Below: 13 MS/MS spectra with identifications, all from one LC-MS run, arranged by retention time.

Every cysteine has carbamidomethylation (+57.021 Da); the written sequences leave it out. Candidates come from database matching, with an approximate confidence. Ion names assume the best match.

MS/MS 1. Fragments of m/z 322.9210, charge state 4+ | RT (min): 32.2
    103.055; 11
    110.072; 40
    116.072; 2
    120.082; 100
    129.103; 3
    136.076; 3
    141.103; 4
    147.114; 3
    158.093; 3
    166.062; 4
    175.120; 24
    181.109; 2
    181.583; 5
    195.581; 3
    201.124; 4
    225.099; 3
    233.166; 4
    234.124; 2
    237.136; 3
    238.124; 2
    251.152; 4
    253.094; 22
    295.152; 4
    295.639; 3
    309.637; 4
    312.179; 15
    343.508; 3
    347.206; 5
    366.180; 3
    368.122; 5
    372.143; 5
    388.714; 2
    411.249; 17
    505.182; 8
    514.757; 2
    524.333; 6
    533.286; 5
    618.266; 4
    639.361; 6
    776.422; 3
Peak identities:
| m/z | ion |
|---|---|
| 110.072 | immonium H |
| 120.082 | immonium F |
| 158.093 | y1-NH3 |
| 175.120 | y1 |
| 225.099 | internal HD-CO |
| 233.166 | a2 |
| 237.136 | internal VH |
| 251.152 | internal LH |
| 253.094 | internal HD |
| 295.152 | y2-NH3 |
| 312.179 | y2 |
| 343.508 | y8^3 |
| 366.180 | internal LHD |
| 368.122 | internal DHD |
| 388.714 | y6^2 |
| 411.249 | y3 |
| 505.182 | internal HDHD |
| 514.757 | y8^2 |
| 524.333 | y4 |
| 639.361 | y5 |
| 776.422 | y6 |
Top hit: FLHDHDIVHR
ID confidence: very strong
Lower-ranked matches: n/a
Theoretical neutral mass: 1287.6473 Da
Source protein: non-specific serine/threonine protein kinase (PTK2, Q5A4M7)
Species: Candida albicans
Precursor neutral mass: 1287.655 Da

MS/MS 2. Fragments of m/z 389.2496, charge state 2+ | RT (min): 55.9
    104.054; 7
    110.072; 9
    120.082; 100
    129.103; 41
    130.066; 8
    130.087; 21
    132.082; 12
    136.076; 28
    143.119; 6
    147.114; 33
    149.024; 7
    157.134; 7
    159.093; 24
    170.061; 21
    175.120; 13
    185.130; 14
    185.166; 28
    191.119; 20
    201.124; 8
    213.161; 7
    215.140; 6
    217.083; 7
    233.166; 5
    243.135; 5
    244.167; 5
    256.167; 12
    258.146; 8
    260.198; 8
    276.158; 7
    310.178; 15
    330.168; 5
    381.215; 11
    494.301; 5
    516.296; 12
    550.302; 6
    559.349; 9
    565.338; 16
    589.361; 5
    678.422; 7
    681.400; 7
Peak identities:
| m/z | ion |
|---|---|
| 129.103 | y1-H2O |
| 130.087 | y1-NH3 |
| 136.076 | immonium Y |
| 147.114 | y1 |
| 185.166 | a2 |
| 213.161 | b2 |
| 256.167 | internal ALA |
| 310.178 | y2 |
| 381.215 | y3 |
| 494.301 | y4 |
| 565.338 | y5 |
| 678.422 | y6 |
Top hit: VLALAYK
ID confidence: very strong
Lower-ranked matches: n/a
Theoretical neutral mass: 776.4796 Da
Source protein: Ion-transporting P-type ATPase (SPF1, Q59Q34)
Species: Candida albicans
Precursor neutral mass: 776.485 Da

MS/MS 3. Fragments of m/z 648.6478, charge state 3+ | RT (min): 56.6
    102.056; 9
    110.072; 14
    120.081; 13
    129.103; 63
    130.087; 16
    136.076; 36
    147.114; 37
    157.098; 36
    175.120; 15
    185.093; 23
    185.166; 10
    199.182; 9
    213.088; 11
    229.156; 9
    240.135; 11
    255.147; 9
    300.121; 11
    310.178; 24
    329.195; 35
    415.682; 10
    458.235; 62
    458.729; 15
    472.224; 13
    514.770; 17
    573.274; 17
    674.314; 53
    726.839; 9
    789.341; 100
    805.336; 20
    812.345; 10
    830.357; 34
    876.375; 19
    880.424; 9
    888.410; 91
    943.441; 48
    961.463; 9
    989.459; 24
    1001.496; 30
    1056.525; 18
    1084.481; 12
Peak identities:
| m/z | ion |
|---|---|
| 102.056 | immonium E |
| 157.098 | a2 |
| 175.120 | y1 |
| 185.093 | b2 |
| 213.088 | internal PD |
| 255.147 | y2-NH3 |
| 300.121 | b3 |
| 329.195 | y3 |
| 415.682 | b8^2 |
| 458.235 | y4 |
| 472.224 | b9^2 |
| 674.314 | y6 |
| 789.341 | y7 |
| 812.345 | b8-H2O |
| 830.357 | b8 |
| 880.424 | y16^2 |
| 888.410 | y8 |
| 943.441 | b9 |
| 1001.496 | y9 |
| 1056.525 | b10 |
Top hit: SPDGSEKEIIVDTDEGPR
ID confidence: very strong
Lower-ranked matches: n/a
Theoretical neutral mass: 1942.9120 Da
Source protein: acetyl-CoA C-acyltransferase (POT1, A0A1D8PRL6)
Species: Candida albicans
Precursor neutral mass: 1942.922 Da

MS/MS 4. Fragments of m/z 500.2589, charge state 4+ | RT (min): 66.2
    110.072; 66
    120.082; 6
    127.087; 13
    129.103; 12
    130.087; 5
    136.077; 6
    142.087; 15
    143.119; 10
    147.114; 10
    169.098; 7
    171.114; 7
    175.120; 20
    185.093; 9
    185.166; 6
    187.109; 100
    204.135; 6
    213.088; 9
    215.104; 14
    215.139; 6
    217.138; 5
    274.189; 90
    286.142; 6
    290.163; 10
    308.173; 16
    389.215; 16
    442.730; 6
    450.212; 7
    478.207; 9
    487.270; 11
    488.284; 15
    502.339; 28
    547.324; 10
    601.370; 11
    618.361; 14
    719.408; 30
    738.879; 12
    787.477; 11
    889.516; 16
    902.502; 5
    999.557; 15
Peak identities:
| m/z | ion |
|---|---|
| 110.072 | immonium H |
| 143.119 | internal VA-CO |
| 171.114 | internal VA |
| 175.120 | y1 |
| 185.093 | internal PD-CO |
| 187.109 | a2 |
| 213.088 | internal PD |
| 215.104 | b2 |
| 274.189 | y2 |
| 286.142 | b3 |
| 308.173 | internal AVH |
| 389.215 | y3 |
| 478.207 | internal HPEN |
| 488.284 | y4 |
| 601.370 | y5 |
| 738.879 | y13^2 |
| 787.477 | y7 |
| 902.502 | y8 |
| 999.557 | y9 |
Top hit: DVAVHPENHPDSVLVDVR
ID confidence: very strong
Lower-ranked matches: n/a
Theoretical neutral mass: 1996.9967 Da
Source protein: Thiosulfate sulfurtransferase (CAALFM_CR07020WA, A0A1D8PTD8)
Species: Candida albicans
Precursor neutral mass: 1997.006 Da

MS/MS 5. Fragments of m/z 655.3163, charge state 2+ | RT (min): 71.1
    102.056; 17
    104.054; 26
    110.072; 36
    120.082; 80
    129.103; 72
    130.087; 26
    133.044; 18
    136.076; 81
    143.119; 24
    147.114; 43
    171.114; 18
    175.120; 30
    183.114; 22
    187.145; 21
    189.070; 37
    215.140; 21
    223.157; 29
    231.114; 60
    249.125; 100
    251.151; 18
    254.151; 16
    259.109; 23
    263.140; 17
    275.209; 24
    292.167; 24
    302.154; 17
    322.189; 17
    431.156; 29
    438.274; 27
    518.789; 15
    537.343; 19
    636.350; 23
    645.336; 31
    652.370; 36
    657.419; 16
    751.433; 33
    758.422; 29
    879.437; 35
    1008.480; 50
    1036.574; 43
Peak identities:
| m/z | ion |
|---|---|
| 102.056 | immonium E |
| 104.054 | immonium M |
| 120.082 | immonium F |
| 175.120 | y1 |
| 189.070 | b2 |
| 302.154 | b3 |
| 322.189 | y2 |
| 636.350 | y5 |
| 879.437 | y7 |
| 1008.480 | y8 |
Top hit: MGIEQDNTVFR
ID confidence: very strong
Lower-ranked matches: n/a
Theoretical neutral mass: 1308.6132 Da
Source protein: Cell division control protein 3 (CDC3, P39826)
Species: Candida albicans
Precursor neutral mass: 1308.618 Da

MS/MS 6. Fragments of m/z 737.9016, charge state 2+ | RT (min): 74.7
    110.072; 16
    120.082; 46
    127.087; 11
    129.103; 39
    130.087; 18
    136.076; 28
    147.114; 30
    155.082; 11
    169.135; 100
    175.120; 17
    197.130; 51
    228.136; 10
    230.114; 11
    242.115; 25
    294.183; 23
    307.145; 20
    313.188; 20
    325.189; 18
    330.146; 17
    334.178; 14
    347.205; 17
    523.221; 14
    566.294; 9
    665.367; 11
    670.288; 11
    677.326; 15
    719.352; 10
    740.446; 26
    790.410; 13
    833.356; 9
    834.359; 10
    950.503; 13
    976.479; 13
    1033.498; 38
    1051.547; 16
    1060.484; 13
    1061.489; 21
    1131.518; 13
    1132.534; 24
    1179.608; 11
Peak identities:
| m/z | ion |
|---|---|
| 120.082 | immonium F |
| 129.103 | y1-H2O |
| 130.087 | y1-NH3 |
| 147.114 | y1 |
| 169.135 | a2 |
| 197.130 | b2 |
| 294.183 | y2 |
| 325.189 | internal PVQ |
| 566.294 | y5 |
| 665.367 | y6 |
| 950.503 | y9 |
| 1051.547 | y10 |
| 1179.608 | y11 |
Top hit: VPVQTGEVVSNAFK
ID confidence: very strong
Lower-ranked matches: n/a
Theoretical neutral mass: 1473.7827 Da
Source protein: E3 ubiquitin-protein ligase (UBR1, A0A1D8PLP8)
Species: Candida albicans
Precursor neutral mass: 1473.789 Da
Probable co-eluting peptide: SGPVAGGIYFSECK [z=2] - b3 242.115, y2 307.145, y4 523.221, y5 670.288, y6 833.356, y9 1060.484, y10 1131.518

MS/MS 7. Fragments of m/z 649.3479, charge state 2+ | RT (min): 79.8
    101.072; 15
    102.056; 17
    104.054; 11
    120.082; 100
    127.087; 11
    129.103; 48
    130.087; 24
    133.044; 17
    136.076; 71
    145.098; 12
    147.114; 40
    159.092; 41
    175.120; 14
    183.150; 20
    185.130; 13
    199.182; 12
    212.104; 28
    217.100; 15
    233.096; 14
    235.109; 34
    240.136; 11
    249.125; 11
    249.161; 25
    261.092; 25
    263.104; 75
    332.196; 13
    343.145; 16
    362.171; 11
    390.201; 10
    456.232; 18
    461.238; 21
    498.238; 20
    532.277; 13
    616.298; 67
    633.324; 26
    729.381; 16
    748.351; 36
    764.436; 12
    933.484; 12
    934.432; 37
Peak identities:
| m/z | ion |
|---|---|
| 102.056 | immonium E |
| 104.054 | immonium M |
| 129.103 | y1-H2O |
| 130.087 | y1-NH3 |
| 147.114 | y1 |
| 183.150 | a2 |
| 343.145 | internal PNM |
| 390.201 | y3 |
| 456.232 | b4 |
| 616.298 | y5 |
| 729.381 | y6 |
Top hit: LPNMLIPENEK
ID confidence: very strong
Lower-ranked matches: n/a
Theoretical neutral mass: 1296.6748 Da
Source protein: non-specific serine/threonine protein kinase (YPK1, Q59QB9)
Species: Candida albicans
Precursor neutral mass: 1296.681 Da

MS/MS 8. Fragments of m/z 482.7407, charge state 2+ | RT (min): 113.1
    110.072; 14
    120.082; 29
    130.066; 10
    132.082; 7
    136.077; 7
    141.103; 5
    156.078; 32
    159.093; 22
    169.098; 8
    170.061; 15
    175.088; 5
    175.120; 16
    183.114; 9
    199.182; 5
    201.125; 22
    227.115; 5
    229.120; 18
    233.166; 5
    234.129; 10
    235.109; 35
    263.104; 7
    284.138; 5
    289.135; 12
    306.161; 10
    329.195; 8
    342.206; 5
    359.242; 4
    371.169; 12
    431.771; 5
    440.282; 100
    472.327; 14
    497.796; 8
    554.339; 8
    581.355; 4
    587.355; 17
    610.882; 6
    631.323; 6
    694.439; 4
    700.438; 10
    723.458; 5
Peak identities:
| m/z | ion |
|---|---|
| 110.072 | immonium H |
| 120.082 | immonium F |
| 156.078 | y1 |
| 159.093 | immonium W |
| 227.115 | y2 |
| 284.138 | y3 |
| 306.161 | a2 |
| 371.169 | y4 |
| 631.323 | y6 |
Top hit: WFFISGAH
ID confidence: very strong
Lower-ranked matches: n/a
Theoretical neutral mass: 963.4603 Da
Source protein: Inorganic pyrophosphatase (IPP1, P83777)
Species: Candida albicans
Precursor neutral mass: 963.467 Da

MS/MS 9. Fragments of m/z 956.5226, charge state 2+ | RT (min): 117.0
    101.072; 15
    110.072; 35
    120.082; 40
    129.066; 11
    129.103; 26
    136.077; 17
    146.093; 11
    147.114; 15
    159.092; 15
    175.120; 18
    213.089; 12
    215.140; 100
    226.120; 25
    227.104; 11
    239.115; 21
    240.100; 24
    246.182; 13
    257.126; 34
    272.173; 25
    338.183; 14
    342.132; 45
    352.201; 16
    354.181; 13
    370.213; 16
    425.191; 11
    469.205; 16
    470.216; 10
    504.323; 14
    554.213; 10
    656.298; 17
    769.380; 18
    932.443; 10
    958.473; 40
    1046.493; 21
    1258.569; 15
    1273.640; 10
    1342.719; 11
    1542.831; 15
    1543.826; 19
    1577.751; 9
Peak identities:
| m/z | ion |
|---|---|
| 101.072 | a1 |
| 120.082 | immonium F |
| 129.103 | y1-H2O |
| 147.114 | y1 |
| 239.115 | b2-H2O |
| 240.100 | b2-NH3 |
| 246.182 | y2 |
| 257.126 | b2 |
| 352.201 | b3-H2O |
| 354.181 | internal PQQ |
| 370.213 | b3 |
| 469.205 | internal PQQD |
| 1542.831 | y14 |
| 1543.826 | y14 M+1 |
Top hit: QQLPQQDIFGNINAVVK
ID confidence: strong
Lower-ranked matches: n/a
Theoretical neutral mass: 1911.0214 Da
Source protein: Coatomer subunit alpha (CAALFM_C301720CA, A0A1D8PJB0)
Species: Candida albicans
Precursor neutral mass: 1911.031 Da

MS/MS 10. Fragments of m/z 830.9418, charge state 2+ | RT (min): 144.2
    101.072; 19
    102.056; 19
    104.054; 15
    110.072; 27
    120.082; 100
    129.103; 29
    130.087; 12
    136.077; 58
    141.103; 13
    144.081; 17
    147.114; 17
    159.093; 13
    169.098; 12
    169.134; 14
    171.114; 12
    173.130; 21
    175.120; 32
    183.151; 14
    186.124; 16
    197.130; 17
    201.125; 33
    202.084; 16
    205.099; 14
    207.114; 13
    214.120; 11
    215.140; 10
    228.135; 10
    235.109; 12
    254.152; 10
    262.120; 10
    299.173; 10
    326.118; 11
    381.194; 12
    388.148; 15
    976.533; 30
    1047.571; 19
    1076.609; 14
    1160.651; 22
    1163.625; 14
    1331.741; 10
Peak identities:
| m/z | ion |
|---|---|
| 102.056 | immonium E |
| 136.077 | immonium Y |
| 159.093 | immonium W |
| 175.120 | y1 |
| 202.084 | b2 |
| 388.148 | b4 |
| 976.533 | y7 |
| 1047.571 | y8 |
| 1160.651 | y9 |
Top hit: NSEGIIAPYIEIWR
ID confidence: strong
Lower-ranked matches: n/a
Theoretical neutral mass: 1659.8621 Da
Source protein: Protein HRI1 (CAALFM_C307120WA, Q5ADQ3)
Species: Candida albicans
Precursor neutral mass: 1659.869 Da

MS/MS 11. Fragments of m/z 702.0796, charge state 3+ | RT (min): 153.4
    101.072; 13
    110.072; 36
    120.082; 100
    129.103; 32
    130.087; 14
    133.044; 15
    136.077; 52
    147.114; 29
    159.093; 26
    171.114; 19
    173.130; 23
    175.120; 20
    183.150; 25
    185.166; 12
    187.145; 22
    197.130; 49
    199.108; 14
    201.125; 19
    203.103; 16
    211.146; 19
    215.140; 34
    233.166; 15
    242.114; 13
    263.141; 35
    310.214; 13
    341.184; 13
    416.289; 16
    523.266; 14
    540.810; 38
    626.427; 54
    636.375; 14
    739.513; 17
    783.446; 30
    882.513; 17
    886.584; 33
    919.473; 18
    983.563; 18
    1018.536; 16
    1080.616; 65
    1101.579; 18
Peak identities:
| m/z | ion |
|---|---|
| 110.072 | immonium H |
| 120.082 | immonium F |
| 129.103 | y1-H2O |
| 130.087 | y1-NH3 |
| 147.114 | y1 |
| 416.289 | y4 |
| 523.266 | b5 |
| 626.427 | y6 |
| 739.513 | y7 |
| 886.584 | y8 |
| 919.473 | b9 |
| 1018.536 | b10 |
| 1101.579 | b11-H2O |
Top hit: ANVTHPELGVTVFLPILGVK
ID confidence: strong
Lower-ranked matches: n/a
Theoretical neutral mass: 2103.2092 Da
Precursor neutral mass: 2103.217 Da

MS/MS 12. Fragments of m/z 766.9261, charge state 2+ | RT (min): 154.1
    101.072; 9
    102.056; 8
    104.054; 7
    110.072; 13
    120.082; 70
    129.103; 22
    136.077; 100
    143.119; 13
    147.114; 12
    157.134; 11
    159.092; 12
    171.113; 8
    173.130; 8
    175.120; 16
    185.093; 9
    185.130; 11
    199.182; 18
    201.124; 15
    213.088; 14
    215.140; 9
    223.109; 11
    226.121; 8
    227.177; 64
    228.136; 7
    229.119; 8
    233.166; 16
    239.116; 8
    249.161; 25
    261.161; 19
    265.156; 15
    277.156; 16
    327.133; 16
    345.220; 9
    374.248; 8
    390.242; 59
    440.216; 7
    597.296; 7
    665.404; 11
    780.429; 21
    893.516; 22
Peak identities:
| m/z | ion |
|---|---|
| 136.077 | immonium Y |
| 173.130 | a2 |
| 175.120 | y1 |
| 201.124 | b2 |
| 327.133 | internal PDN |
| 440.216 | internal PDNL |
| 665.404 | y5 |
| 780.429 | y6 |
| 893.516 | y7 |
Top hit: ISPDNLIDILTYR
ID confidence: strong
Lower-ranked matches: n/a
Theoretical neutral mass: 1531.8246 Da
Source protein: AMP-dependent synthetase/ligase domain-containing protein (CAALFM_C603430CA, Q5A8P6)
Species: Candida albicans
Precursor neutral mass: 1531.838 Da

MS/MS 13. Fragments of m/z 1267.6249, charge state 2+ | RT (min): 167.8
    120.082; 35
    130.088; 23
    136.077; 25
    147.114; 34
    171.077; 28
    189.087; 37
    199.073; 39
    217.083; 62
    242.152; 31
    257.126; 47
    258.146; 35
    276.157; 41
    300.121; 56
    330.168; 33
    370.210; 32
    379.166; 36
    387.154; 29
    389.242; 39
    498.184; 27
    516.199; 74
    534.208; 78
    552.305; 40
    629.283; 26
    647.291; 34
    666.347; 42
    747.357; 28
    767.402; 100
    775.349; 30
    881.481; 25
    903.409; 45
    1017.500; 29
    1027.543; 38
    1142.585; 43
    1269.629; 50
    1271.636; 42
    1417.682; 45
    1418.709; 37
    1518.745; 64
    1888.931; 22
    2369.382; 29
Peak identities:
| m/z | ion |
|---|---|
| 120.082 | immonium F |
| 130.088 | y1-NH3 |
| 136.077 | immonium Y |
| 147.114 | y1 |
| 171.077 | b2-H2O |
| 189.087 | b2 |
| 199.073 | internal SE-H2O |
| 217.083 | internal SE |
| 242.152 | internal IQ |
| 257.126 | internal QQ |
| 258.146 | y2-H2O |
| 276.157 | y2 |
| 300.121 | b3-H2O |
| 330.168 | internal SEI |
| 370.210 | internal IQQ |
| 387.154 | b4-H2O |
| 389.242 | y3 |
| 516.199 | b5-H2O |
| 534.208 | b5 |
| 552.305 | y4 |
| 629.283 | b6-H2O |
| 647.291 | b6 |
| 666.347 | y5 |
| 747.357 | a7 |
| 767.402 | y6 |
| 775.349 | b7 |
| 903.409 | b8 |
| 1027.543 | y8 |
| 1142.585 | y9 |
| 1518.745 | y12 |
Top hit: TSESEIQQLTFQDFITNYIEK
ID confidence: very strong
Lower-ranked matches: n/a
Theoretical neutral mass: 2533.2224 Da
Source protein: AAA family ATPase (AFG3, Q5AJC2)
Species: Candida albicans
Precursor neutral mass: 2533.235 Da

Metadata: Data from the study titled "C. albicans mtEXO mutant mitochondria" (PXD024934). Sample: Candida albicans. Sample conditions: material: isolated mitochondria; extract: FASP trypsin digest. Digestion enzyme: trypsin. Measured on LTQ Orbitrap Elite (HCD).